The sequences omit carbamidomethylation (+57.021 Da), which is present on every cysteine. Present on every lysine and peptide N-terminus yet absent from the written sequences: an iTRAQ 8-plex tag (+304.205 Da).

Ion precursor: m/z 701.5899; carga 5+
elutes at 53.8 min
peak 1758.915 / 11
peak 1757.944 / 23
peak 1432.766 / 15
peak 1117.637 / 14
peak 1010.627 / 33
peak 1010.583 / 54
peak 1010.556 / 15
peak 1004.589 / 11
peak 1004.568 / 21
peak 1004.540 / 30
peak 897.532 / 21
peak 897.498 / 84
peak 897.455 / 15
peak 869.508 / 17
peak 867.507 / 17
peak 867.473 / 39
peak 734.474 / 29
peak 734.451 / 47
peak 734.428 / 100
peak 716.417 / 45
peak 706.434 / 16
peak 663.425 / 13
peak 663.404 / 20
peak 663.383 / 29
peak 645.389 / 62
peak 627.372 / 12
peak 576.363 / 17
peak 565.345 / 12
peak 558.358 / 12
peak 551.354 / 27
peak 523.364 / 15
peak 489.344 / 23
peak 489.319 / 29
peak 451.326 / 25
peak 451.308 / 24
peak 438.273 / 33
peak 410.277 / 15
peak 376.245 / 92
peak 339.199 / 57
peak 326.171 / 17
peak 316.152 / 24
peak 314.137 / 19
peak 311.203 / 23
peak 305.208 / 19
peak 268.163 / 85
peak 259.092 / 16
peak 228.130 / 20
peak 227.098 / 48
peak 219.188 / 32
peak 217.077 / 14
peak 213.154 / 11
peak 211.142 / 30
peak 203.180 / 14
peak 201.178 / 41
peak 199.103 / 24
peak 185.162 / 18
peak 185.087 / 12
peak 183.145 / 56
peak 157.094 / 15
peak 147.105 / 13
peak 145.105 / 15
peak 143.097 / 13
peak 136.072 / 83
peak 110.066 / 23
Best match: ALSSAYLPIGAVLVSPEVSEVIHSQSNK (probable)
Elemental formula: C143[13C]14H259N39[15N]2O48; Precursor mass error: -10.4 ppm; Share of listed intensity explained: 49%; Backbone bonds with an ion: 12 of 27; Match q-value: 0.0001; Neutral mass: 3502.913 Da
Peak assignments:
mz,ion
734.428,b5
376.245,b1
268.163,internal PIG
897.498,b6
645.389,b4-18
339.199,internal PIGA
1010.583,b7
716.417,b5-18
867.473,y5
438.273,internal PIGAV
1004.540,y6
551.354,internal PIGAVL
451.326,y1
316.152,internal EVS
1757.944,y13
663.404,b4
314.137,internal SPE
869.508,a6
326.171,internal PEV
576.363,b3
1432.766,y10
1117.637,y7
558.358,b3-18

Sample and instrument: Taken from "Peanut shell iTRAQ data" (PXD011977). Sample origin: Arachis hypogaea. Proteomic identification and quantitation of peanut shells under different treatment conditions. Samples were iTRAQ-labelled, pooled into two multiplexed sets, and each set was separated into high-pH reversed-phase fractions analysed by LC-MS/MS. Experimental condition: run type: fraction series; material: shell; extract: high-pH reversed-phase peptide fraction; itraq channels: mixed treatment conditions. For digestion, trypsin was used. Analysis was carried out on TripleTOF 5600.